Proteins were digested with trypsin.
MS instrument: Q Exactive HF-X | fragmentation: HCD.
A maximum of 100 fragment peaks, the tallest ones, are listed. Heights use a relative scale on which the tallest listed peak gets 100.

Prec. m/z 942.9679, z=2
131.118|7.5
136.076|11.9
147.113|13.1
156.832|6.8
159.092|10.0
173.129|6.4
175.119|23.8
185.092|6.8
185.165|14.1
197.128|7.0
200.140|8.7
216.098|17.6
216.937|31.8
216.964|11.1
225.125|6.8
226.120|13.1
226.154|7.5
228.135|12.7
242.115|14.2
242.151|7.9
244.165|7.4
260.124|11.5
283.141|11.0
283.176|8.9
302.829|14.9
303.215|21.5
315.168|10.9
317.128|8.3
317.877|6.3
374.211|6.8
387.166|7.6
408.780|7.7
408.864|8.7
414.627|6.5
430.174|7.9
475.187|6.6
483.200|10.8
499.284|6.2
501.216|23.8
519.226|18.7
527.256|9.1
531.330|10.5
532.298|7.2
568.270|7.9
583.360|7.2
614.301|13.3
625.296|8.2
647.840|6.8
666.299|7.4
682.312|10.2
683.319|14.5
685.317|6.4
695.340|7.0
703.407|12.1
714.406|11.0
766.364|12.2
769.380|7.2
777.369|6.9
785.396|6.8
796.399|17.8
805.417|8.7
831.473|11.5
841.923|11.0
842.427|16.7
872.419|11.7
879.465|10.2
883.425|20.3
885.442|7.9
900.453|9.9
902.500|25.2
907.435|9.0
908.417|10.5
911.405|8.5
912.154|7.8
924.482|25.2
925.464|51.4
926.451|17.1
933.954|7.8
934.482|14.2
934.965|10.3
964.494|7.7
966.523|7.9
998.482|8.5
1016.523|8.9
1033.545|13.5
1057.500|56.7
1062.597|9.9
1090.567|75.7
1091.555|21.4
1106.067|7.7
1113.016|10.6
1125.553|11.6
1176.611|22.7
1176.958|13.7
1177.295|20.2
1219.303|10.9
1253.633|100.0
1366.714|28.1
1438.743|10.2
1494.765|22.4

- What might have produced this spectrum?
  {"TTGMGAIYGMAQATIDRK": "confident"}

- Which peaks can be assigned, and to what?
  y1 147.113; y2 303.215; y4 531.330; y6 703.407; y7 831.473; y8 902.500; y9 1033.545; y10 1090.567; y11 1253.633; y12 1366.714; y14 1494.765; y16^2+ 841.923; b3 260.124; b6 519.226; y9-17 1016.523; y17-18^2+ 883.425; b2-18 185.092; b3-18 242.115; b5-18 430.174; b6-18 501.216; b7-18 614.301; b8-18 777.369; p-18^2+ 933.954; internal GAI 242.151; internal GMGA 317.128; immonium Y 136.076; y16^2+ isotope 842.427